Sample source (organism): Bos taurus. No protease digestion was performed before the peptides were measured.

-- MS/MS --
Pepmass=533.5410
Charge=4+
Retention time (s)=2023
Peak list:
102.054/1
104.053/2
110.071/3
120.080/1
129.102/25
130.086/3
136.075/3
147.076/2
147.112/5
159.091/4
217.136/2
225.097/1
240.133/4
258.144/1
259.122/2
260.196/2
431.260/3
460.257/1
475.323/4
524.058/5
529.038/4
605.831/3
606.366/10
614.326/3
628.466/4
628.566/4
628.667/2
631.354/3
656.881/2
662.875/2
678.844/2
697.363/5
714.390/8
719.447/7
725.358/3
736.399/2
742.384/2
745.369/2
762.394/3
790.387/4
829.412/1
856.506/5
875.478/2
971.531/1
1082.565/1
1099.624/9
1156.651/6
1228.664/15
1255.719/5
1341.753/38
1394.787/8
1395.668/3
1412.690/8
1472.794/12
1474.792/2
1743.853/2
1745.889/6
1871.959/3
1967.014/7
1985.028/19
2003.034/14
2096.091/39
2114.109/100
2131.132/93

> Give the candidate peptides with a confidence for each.
KEKSWMLEKDHLMSKIK
Match confidence: very high
Alternatives: nothing close

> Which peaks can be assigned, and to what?
147.112 y1, 260.196 y2, 475.323 y4, 606.366 y5, 719.447 y6, 856.506 y7, 971.531 y8, 1099.624 y9, 1228.664 y10, 1341.753 y11, 1472.794 y12, 1745.889 y14, 2003.034 y16, 258.144 b2, 790.387 b6, 1412.690 b11, 1743.853 b14, 1871.959 b15, 1985.028 b16, 129.102 y1-H2O, 130.086 y1-NH3, 605.831 y10-H2O(2+), 240.133 b2-H2O, 1395.668 b11-NH3, 1967.014 b16-H2O, 762.394 a6, 529.038 p-H2O(4+), 2131.132 p, 460.257 int. LMSK, 102.054 immonium E, 104.053 immonium M, 110.071 immonium H, 159.091 immonium W

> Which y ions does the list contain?
y1, y2, y4, y5, y6, y7, y8, y9, y10, y11, y12, y14 and y16.

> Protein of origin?
Coiled-coil domain containing 77 (CCDC77, A0A3Q1LNM9), residues 328 to 344.

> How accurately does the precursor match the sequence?
Against the calculated m/z of 533.5405, the error is +0.9 ppm.

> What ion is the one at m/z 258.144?
m/z 258.144 represents b2, namely the first 2 residues (KE), charge 1+.